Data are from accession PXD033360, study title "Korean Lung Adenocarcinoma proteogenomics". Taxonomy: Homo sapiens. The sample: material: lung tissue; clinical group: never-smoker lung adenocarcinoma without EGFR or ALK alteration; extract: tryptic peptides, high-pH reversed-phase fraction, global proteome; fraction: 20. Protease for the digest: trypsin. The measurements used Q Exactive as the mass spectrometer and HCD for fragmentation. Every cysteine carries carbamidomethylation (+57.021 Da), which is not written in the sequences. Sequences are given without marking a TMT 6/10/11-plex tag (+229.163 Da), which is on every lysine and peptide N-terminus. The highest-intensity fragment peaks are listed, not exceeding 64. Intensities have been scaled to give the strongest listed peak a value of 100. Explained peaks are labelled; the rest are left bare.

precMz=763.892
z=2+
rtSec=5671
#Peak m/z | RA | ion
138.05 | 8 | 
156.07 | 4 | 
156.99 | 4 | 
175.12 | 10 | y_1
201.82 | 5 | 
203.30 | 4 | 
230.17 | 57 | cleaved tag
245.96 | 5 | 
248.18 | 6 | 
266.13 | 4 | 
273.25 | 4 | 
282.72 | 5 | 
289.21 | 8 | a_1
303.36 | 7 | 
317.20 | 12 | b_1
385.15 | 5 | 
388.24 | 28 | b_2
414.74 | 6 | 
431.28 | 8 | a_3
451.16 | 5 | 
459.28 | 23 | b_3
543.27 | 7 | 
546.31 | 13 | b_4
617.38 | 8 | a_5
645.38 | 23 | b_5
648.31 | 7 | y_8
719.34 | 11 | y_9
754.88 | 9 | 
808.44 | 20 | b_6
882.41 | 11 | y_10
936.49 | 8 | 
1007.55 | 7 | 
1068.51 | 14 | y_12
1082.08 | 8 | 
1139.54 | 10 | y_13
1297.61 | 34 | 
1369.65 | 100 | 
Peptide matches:
* SAASVYAGAGGSGSR (prob. 99%)
Chemical formula: C60[13C]4H104N19[15N]O23; Theoretical neutral mass: 1525.7688 Da; Source protein: Keratin, type I cytoskeletal 18 (KRT18, P05783); Residues: 31-45; Organism: Homo sapiens; Order not fixed by the main ion series: G8-S14